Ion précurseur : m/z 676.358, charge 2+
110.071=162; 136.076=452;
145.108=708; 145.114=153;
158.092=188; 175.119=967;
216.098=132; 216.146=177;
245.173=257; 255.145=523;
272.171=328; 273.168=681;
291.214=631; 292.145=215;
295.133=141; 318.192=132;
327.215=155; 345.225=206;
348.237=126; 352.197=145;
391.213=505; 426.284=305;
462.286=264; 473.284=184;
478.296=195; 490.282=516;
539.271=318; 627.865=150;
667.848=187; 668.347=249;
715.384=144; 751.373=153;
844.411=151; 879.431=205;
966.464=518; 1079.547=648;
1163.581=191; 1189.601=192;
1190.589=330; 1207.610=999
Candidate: (itraq4)-QLSQNTYTPR
Probability: 99%
Alternative assignments: none close
Mods: an iTRAQ 4-plex tag on the N-terminus
Formula: C55[13C]3H94N17[15N]O19
Monoisotopic mass: 1350.7014 Da
Backbone bonds with an ion: 7 of 9
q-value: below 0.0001
Protein match: Transferrin receptor protein 1 (Tfrc, Q62351)
Location: 148-157
Neutral mass: 1350.701 Da
Order not fixed by the main ion series: T6-T8
Ion assignments:
| m/z | ion |
|---|---|
| 175.119 | y1 |
| 145.108 | intact tag |
| 273.168 | b1 |
| 1079.547 | y9 |
| 255.145 | y2-NH3 |
| 966.464 | y8 |
| 136.076 | Y immonium |
| 272.171 | y2 |
| 245.173 | a1 |
| 668.347 | precursor-NH3^2 isotope |
| 879.431 | y7 |
| 158.092 | y1-NH3 |
| 667.848 | precursor-NH3^2 |
| 473.284 | b3 |
| 751.373 | y6 |
| 715.384 | b5 |
| 216.098 | int SQ |

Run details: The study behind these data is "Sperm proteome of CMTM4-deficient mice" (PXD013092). The sample material stems from Mus musculus. Conditions of this sample: material: sperm; itraq mix: Cmtm4 knockout and wild type. Protein cleavage by trypsin. Instrument | Q Exactive.